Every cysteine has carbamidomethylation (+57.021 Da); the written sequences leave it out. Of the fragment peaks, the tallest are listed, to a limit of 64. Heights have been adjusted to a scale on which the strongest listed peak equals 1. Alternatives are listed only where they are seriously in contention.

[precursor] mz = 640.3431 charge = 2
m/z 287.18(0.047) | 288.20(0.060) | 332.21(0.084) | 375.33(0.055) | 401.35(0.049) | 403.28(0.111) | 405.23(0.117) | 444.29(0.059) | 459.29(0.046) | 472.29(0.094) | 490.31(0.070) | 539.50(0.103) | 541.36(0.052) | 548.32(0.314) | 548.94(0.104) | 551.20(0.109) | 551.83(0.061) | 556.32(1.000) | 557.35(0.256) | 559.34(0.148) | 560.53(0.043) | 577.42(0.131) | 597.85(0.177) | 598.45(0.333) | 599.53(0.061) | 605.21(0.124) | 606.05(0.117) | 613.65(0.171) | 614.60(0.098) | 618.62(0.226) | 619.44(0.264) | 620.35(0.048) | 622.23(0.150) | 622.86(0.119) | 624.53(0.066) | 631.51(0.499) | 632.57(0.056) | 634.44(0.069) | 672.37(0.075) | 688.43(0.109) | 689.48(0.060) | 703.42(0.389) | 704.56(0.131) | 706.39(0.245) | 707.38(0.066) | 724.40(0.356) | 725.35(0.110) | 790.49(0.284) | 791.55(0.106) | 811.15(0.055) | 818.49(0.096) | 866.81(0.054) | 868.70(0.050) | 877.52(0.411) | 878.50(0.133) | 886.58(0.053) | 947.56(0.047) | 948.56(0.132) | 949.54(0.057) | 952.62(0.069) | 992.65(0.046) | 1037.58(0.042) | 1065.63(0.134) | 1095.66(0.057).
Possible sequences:
#1 IAFASSFPGNIR [0.98]
Modified residues: none
Theoretical neutral mass: 1278.6721 Da
Share of listed intensity explained: 60%
Species: Eubacterium limosum
Measured neutral mass: 1278.672 Da
Order not fixed by the main ion series: I1-A2, I11-R12
What each peak is: y5 = 556.32; parent-H2O++ = 631.51; y8 = 877.52; y6 = 703.42; b7 = 724.40; y10++ = 548.32; y7 = 790.49; y5 isotope = 557.35; b7-H2O = 706.39; b6-H2O = 559.34; b9 = 878.50; y9 = 948.56; b6 = 577.42; y6 isotope = 704.56; b4 = 403.28; b7 isotope = 725.35; y7 isotope = 791.55; b5-H2O = 472.29; b3 = 332.21; b5 = 490.31; b7-H2O isotope = 707.38; y2 = 288.20; y10 = 1095.66; y9 isotope = 949.54; a4 = 375.33; b10 = 992.65; y4 = 459.29; b6-H2O isotope = 560.53

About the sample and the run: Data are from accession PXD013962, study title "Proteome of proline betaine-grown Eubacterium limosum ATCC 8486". The sample was prepared from Eubacterium limosum. Sample details: strain: ATCC 8486; material: cells; medium: defined medium with 50 mM proline betaine; treatment: growth substrate proline betaine. Proteins were cut into peptides with trypsin. The mass spectrometer used for acquisition was Orbitrap Fusion. Low-resolution MS/MS; allow 0.5 m/z on fragment masses.